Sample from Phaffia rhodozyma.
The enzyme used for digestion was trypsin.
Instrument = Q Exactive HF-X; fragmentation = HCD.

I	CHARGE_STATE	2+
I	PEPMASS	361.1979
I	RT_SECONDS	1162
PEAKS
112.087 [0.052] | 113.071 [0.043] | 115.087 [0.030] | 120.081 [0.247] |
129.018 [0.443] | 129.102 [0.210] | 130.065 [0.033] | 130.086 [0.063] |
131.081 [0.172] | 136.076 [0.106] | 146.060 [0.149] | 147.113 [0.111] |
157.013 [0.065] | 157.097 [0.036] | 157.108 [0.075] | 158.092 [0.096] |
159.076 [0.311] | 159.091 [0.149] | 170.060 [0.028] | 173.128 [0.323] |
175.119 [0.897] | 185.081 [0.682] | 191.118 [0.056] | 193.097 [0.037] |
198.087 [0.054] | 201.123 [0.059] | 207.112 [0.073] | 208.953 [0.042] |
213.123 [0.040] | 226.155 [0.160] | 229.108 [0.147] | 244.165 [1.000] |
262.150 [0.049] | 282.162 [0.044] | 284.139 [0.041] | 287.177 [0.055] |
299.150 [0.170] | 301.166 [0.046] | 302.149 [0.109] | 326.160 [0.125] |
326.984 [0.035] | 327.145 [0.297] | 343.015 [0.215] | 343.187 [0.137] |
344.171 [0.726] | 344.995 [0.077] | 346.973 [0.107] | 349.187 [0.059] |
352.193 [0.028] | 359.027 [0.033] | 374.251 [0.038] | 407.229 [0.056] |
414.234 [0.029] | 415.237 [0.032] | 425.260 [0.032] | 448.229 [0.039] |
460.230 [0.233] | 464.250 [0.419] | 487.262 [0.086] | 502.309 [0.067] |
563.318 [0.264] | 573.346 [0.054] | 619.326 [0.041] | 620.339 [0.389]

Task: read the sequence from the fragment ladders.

With m/z 361.1979 and charge 2+, the precursor has a neutral mass of 720.381 Da.

The y ladder begins at 19.018 (water plus a proton) and is read from the C-terminus:
y1 147.113: +128.095 = K
y2 244.165: +97.052 = P
y3 407.229: +163.064 = Y
y4 464.250: +57.021 = G
y5 563.318: +99.068 = V
y6 620.339: +57.021 = G
Remainder from the last y ion to MH+: 101.05 = T

The assignment is TGVGYPK, and calculation gives its mass as 720.381 Da.

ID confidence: 99%
Fragment assignments: 129.10 y1-18; 130.09 y1-17; 131.08 a2; 136.08 immonium Y; 147.11 y1; 159.08 b2; 226.16 y2-18; 244.17 y2; 282.16 y5^2; 352.19 p-18^2; 407.23 y3; 464.25 y4; 563.32 y5; 620.34 y6